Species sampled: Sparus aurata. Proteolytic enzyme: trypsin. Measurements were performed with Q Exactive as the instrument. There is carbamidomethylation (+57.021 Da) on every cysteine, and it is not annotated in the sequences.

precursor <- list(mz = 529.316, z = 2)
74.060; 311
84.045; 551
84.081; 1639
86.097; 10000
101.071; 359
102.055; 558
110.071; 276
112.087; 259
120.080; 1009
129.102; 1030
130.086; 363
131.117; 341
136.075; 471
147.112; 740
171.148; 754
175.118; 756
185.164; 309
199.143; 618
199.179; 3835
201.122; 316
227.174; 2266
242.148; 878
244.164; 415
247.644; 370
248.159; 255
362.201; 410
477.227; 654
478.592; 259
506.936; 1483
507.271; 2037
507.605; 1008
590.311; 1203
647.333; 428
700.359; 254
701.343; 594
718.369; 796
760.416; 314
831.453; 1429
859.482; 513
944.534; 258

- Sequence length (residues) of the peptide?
  9 amino acid residues.

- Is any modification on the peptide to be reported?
  No reportable modification.

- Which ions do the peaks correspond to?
  86.097 imm L/I, 199.179 a2, 227.174 b2, 84.081 imm K-NH3, 831.453 y7, 590.311 y5, 129.102 y1-H2O, 242.148 internal-LQ, 718.369 y6, 147.112 y1, 477.227 y4, 701.343 y6-NH3, 84.045 imm Q-NH3, 362.201 y3, 130.086 y1-NH3, 101.071 imm Q, 74.060 imm T, 944.534 y8, 248.159 y2, 700.359 y6-H2O

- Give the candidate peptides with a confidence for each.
  LLLQIDNTK [0.99]